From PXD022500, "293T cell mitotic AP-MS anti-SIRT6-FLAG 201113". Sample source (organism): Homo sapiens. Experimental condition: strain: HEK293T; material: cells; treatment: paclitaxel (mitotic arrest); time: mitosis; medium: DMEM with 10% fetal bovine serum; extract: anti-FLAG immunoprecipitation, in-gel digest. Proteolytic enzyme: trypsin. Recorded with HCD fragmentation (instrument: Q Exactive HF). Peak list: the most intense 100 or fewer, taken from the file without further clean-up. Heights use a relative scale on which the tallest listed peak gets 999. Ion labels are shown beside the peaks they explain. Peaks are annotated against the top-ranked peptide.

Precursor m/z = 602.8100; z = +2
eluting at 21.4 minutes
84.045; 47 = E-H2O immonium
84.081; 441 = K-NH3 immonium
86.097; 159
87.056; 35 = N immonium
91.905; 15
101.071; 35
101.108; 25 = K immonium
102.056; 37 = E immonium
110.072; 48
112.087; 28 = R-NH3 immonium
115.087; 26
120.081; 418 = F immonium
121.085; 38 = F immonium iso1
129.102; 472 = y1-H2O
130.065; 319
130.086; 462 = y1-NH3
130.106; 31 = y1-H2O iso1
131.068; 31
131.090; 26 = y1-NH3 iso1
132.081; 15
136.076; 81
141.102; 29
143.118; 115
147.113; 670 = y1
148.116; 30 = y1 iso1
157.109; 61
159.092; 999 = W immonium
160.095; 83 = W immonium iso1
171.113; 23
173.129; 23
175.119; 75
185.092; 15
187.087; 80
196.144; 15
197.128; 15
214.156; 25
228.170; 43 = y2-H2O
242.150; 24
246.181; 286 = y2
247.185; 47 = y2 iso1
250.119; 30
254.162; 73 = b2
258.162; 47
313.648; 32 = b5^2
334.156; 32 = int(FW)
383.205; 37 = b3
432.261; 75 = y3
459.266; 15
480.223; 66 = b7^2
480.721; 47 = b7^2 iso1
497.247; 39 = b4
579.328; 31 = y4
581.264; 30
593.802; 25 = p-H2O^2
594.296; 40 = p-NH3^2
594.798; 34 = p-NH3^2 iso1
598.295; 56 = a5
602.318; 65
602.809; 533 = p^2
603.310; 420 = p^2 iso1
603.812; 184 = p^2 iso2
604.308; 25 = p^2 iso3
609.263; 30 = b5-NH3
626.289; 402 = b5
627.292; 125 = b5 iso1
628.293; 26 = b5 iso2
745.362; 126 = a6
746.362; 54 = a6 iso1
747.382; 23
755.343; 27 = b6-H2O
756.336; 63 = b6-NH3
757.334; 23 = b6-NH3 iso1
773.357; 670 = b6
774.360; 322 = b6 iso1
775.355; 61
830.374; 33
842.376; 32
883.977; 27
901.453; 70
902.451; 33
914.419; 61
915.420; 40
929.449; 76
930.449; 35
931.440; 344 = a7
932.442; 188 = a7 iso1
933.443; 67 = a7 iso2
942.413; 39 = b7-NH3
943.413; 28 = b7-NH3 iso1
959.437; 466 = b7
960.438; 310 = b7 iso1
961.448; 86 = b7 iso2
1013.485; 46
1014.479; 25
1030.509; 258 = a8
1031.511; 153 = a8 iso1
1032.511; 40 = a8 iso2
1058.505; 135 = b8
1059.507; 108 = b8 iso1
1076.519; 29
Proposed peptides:
#1 RPENEFWVK, probability 0.99
Modifications: none
Chemical formula: C56H81N15O15
Calculated monoisotopic mass: 1203.6037 Da
Precursor mass error: +1.5 ppm
Bond coverage: 7 of 8
Organism: Homo sapiens
Neutral mass: 1203.605 Da
Residues the ladder does not order: R1-P2